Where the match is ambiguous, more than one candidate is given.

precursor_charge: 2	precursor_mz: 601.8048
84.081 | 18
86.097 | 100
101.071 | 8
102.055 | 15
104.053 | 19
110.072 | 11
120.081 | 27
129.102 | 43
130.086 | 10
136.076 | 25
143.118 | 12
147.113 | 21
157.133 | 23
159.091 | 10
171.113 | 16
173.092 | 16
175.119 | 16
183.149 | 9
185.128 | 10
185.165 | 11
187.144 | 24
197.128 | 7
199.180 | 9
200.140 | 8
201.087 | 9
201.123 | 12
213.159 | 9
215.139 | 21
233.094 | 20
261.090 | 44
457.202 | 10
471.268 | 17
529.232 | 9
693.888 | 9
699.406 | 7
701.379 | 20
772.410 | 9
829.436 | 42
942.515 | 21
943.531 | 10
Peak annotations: 86.097 [imm(L/I)] | 102.055 [imm(E)] | 104.053 [imm(M)] | 143.118 [int(IG-CO)] | 171.113 [int(IG)] | 175.119 [y1] | 233.094 [a2] | 261.090 [b2] | 471.268 [y5] | 701.379 [y7] | 772.410 [y8] | 829.436 [y9] | 942.515 [y10]
Candidates:
1) MEIGAVMGAAPR (0.99)
Elemental formula: C50H87N15O15S2 | Monoisotopic mass: 1201.5947 Da | Backbone bonds with an ion: 6 of 11 | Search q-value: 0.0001 | Measured neutral mass: 1201.595 Da | Residues whose order the peaks leave open: M1-E2, V6-M7, G8-P11

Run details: Digest: trypsin.